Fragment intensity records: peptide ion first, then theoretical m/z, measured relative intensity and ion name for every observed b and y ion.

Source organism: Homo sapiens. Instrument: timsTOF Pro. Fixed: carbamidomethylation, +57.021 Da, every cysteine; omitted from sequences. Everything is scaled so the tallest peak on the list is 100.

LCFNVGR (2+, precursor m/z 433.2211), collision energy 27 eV
274.12 41 b2
331.21 40 y3
445.25 19 y4
592.32 100 y5
752.35 41 y6

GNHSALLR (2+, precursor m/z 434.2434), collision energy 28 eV
309.13 33 b3
396.16 41 b4
401.29 38 y3
467.20 26 b5
472.32 25 y4
559.36 100 y5
580.28 41 b6
696.42 75 y6

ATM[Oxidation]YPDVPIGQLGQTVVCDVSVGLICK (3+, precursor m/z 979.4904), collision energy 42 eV
320.13 37 b3
420.23 59 y3
483.19 83 b4
575.78 63 y10++
590.33 47 y5
689.40 39 y6
776.43 63 y7
794.34 95 b7
874.46 100 y16++
875.50 32 y8
967.00 37 y18++
990.53 33 y9
1004.48 17 b9
1072.07 29 y20++
1150.56 38 y10
1249.63 35 y11
1449.74 31 y13
1577.80 22 y14

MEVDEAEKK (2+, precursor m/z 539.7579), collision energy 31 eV
261.09 81 b2
404.25 51 y3
604.33 97 y5
719.36 100 y6
804.31 48 b7
818.43 97 y7
947.47 46 y8

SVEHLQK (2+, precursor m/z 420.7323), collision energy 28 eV
275.17 43 y2
388.26 59 y3
453.21 65 b4
525.31 81 y4
566.29 39 b5
654.36 100 y5

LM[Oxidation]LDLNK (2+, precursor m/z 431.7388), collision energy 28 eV
261.16 95 y2
374.24 65 y3
489.24 48 b4
489.27 100 y4
602.32 49 b5
602.35 98 y5
749.39 76 y6